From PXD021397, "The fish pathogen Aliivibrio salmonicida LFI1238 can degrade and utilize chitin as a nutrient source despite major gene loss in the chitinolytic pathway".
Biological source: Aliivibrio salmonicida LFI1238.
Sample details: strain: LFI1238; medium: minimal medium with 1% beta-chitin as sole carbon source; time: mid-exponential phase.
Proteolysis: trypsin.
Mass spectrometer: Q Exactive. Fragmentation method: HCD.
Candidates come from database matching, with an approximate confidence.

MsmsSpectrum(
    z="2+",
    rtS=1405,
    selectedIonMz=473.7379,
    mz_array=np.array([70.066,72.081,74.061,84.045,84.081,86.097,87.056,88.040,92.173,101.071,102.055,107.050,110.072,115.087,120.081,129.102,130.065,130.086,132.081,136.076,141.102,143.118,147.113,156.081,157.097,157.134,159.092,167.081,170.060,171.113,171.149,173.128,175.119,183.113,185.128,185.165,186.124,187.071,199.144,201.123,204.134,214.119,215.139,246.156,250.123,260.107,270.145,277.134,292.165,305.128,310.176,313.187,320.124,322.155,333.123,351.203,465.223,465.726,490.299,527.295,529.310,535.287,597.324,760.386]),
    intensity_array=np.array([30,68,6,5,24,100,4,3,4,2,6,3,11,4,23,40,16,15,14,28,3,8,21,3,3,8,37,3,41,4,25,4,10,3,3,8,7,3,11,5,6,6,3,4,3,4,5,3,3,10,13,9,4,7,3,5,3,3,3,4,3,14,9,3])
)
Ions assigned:
mz,ion
147.113,y1 +K
310.176,y2 +Y
597.324,y5 +SSI
760.386,y6 +Y
129.102,y1-H2O
130.086,y1-NH3
292.165,y2-H2O
322.155,a2
465.223,precursor-NH3(2+)
84.081,Imm-K-NH3
86.097,Imm-L/I
136.076,Imm-Y
159.092,Imm-W
465.726,precursor-NH3(2+) M+1
Call: WYSSIYK (98%)
Modified residues: none
Formula: C47H63N9O12
Theoretical neutral mass: 945.4596 Da
Matched intensity: 41%
Order taken from the database: S3-I5